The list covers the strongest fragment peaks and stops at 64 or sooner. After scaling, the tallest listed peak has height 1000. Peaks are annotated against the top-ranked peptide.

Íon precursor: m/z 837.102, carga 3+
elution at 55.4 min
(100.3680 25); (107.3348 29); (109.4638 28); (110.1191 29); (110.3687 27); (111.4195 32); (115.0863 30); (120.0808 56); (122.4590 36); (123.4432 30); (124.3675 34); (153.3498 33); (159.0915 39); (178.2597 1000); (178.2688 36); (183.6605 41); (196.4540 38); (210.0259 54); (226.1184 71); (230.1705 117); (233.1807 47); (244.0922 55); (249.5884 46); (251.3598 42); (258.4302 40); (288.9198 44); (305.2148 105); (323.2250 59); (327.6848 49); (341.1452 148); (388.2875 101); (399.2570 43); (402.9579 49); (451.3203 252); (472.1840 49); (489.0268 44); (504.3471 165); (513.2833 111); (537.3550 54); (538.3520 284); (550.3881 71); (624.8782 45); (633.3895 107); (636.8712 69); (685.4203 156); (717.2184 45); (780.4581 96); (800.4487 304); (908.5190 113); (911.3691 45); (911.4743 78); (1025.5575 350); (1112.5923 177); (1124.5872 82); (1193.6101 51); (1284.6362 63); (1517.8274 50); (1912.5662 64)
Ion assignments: y1+ +K[+304.2071] = 451.3203, y2+ +S = 538.3520, y3+ +F = 685.4203, y4+ +D = 800.4487, y6+ +PQ = 1025.5575, y6++ = 513.2833, y7+ +S = 1112.5923, b2+ +AK[+304.2071] = 504.3471, b3+ +E = 633.3895, b4+ +F = 780.4581, b6+ +GA = 908.5190, b8+ +SE = 1124.5872, y5-NH3+ = 911.4743, int(PQ) = 226.1184, int(QD) = 244.0922, int(PQD) = 341.1452, F immonium = 120.0808, whole tag = 305.2148
Proposed peptides:
  AK[+304.2071]EFGASEC[+57.0215]ISPQDFSK[+304.2071] (prob. 99%)
Chemical formula: C98[13C]14H175N23[15N]4O35S
Monoisotopic mass: 2508.2816 Da
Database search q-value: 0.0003
Protein's organism: Mus musculus
Observed mass: 2508.284 Da
Order taken from the database: A1-K2, G5-A6, S7-E8, C9-I10, P12-Q13

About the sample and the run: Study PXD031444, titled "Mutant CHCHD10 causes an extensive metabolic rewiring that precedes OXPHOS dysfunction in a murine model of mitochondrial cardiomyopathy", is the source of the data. The sample was obtained from Mus musculus. Experimental condition: material: heart. Digestion was done with trypsin. Spectra were recorded on Orbitrap Fusion Lumos using HCD fragmentation.